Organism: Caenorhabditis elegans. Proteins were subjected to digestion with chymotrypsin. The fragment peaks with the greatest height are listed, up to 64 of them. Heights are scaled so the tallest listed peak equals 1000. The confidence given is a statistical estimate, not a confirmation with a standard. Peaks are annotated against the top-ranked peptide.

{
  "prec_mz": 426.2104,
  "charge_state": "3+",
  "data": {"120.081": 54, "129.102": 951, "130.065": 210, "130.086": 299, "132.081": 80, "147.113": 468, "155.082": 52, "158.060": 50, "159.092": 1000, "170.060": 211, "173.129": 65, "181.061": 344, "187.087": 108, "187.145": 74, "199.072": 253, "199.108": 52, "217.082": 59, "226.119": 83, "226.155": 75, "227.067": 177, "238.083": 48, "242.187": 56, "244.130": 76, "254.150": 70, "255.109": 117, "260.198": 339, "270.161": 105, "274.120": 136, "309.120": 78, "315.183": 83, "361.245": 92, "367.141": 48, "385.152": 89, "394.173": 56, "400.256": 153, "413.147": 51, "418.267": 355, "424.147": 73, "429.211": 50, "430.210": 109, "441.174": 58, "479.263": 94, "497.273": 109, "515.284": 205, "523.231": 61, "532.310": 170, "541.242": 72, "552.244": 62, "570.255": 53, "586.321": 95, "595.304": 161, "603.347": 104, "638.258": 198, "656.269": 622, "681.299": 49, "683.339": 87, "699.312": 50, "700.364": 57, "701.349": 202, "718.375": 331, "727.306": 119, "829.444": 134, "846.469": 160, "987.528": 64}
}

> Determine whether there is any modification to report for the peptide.
No reportable modification.

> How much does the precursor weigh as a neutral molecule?
(m/z − 1.00728) × 3 = 1275.609 Da.

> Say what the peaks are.
129.10,y1-18
130.09,y1-17
147.11,y1
159.09,Imm-W
217.08,a2
227.07,b2-18
242.19,y2-18
244.13,KD internal
260.20,y2
315.18,WK internal
361.25,y3
400.26,y4-18
413.15,b3-18
418.27,y4
429.21,KDAN internal
430.21,DWK internal
515.28,y5-17
532.31,y5
541.24,b4-18
586.32,y6-17
603.35,y6
656.27,b5-18
700.36,y7-18
701.35,y7-17
718.38,y7
727.31,b6-18
829.44,y8-17
846.47,y8

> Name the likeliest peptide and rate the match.
  EDWKDANGTIK - 99%

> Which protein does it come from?
Glutamate dehydrogenase (gdh-1, Q23621), residues 327 to 337.

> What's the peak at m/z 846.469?
The identity of the m/z 846.469 peak is y8: the last 8 residues (KDANGTIK), charge 1+.